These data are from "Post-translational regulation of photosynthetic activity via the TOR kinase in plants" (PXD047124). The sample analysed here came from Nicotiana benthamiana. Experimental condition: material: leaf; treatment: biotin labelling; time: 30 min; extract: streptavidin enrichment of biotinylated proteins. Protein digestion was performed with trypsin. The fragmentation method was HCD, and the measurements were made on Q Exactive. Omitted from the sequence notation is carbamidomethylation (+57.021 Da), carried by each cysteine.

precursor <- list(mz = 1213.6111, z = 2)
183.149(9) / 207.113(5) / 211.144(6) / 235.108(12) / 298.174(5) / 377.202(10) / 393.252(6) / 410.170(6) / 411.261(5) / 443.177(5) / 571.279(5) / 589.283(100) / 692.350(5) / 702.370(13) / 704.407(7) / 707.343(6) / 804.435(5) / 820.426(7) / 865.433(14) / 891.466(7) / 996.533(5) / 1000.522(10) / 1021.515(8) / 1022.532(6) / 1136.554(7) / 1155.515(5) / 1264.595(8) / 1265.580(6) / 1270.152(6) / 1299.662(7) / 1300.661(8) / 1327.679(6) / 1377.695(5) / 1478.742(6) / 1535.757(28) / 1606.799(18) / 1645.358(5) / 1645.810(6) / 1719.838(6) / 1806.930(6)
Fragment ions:
377.202  y3 +TEK
589.283  y5 +PD
702.370  y6 +I
865.433  y7 +Y
1021.515  y9 +GV
1136.554  y10 +D
1264.595  y11 +Q
1377.695  y12 +L
1478.742  y13 +T
1535.757  y14 +G
1606.799  y15 +A
1806.930  y17 +SL
410.170  b3 +FFD
707.343  b6 +PLS
820.426  b7 +L
891.466  b8 +A
571.279  y5-H2O
1000.522  y19-NH3++
183.149  int. PL-CO
211.144  int. PL
411.261  int. PLSL
443.177  int. PDTE
Hits:
- FFDPLSLAGTLQDGVYIPDTEK, very high
Chemical formula: C112H168N24O36 | Calculated mass: 2425.2053 Da | Precursor error: +1.0 ppm | Protein: Chlorophyll a-b binding protein, chloroplastic (LOC104221518, A0A1U7W9G7) | Location: 198-219